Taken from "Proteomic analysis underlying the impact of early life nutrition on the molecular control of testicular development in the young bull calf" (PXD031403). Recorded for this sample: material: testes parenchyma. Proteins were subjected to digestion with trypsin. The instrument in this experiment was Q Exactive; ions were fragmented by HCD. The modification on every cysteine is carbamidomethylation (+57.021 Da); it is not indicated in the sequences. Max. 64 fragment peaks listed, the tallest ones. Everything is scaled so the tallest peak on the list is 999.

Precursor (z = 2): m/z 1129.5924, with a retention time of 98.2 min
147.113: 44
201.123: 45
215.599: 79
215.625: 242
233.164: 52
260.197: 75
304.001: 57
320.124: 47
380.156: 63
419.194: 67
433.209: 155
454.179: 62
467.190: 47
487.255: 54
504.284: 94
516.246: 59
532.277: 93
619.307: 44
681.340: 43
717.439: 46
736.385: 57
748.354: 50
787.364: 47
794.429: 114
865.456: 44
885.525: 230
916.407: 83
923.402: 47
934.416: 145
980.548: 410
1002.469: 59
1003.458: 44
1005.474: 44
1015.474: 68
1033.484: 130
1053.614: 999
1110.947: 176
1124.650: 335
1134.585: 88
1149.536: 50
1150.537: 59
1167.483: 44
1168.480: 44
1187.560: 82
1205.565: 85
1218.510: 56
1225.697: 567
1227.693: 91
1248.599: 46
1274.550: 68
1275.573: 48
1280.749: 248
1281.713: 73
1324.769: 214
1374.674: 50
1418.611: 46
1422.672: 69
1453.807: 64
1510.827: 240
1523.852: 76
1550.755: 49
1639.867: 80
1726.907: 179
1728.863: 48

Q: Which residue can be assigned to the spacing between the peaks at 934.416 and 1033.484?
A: The two peaks differ by 99.068; this matches valine (V), residue mass 99.068.

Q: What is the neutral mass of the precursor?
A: The value is 2257.170 Da, the product of (m/z − 1.00728) and 2.

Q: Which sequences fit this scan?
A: LGFDVSEGEVTAPAPAACLILK
Match confidence: 0.99

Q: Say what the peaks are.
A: y1 = 147.113, y2 = 260.197, y6 = 717.439, y8 = 885.525, y10 = 1053.614, y11 = 1124.650, y12 = 1225.697, y13 = 1324.769, y14 = 1453.807, y15 = 1510.827, y16 = 1639.867, y17 = 1726.907, b4 = 433.209, b5 = 532.277, b6 = 619.307, b7 = 748.354, b9 = 934.416, b10 = 1033.484, b12 = 1205.565, b8-H2O = 787.364, b9-H2O = 916.407, b10-H2O = 1015.474, b12-H2O = 1187.560, a5 = 504.284, internal VT = 201.123, internal GFD = 320.124, internal GFDV = 419.194